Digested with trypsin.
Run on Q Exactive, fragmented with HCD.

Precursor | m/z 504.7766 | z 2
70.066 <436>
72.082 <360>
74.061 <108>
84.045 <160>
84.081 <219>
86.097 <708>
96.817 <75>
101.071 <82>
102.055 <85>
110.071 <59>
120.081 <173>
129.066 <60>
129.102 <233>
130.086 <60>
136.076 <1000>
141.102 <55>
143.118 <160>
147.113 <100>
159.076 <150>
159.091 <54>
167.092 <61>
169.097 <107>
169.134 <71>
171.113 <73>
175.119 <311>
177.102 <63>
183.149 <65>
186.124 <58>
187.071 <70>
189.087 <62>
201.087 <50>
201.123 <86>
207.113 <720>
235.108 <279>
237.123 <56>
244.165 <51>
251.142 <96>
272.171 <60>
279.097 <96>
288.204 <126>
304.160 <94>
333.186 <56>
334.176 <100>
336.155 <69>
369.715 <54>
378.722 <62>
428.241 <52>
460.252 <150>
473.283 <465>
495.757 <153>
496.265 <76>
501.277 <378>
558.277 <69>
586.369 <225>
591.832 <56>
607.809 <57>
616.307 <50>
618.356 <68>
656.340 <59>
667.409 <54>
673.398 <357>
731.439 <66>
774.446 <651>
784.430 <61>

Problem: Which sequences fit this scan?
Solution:
1. AYTSLGQLR [99%]

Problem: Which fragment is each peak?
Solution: imm T at 74.061; imm Q-NH3 at 84.045; imm L/I at 86.097; imm Q at 101.071; imm Y at 136.076; int(LG-CO) at 143.118; int(LG) at 171.113; y1 at 175.119; int(TS) at 189.087; int(SL) at 201.123; a2 at 207.113; b2 at 235.108; y2 at 288.204; b3 at 336.155; y7-H2O²⁺ at 378.722; y8-H2O²⁺ at 460.252; y4 at 473.283; precursor-NH3²⁺ at 496.265; y5 at 586.369; y6 at 673.398; y7 at 774.446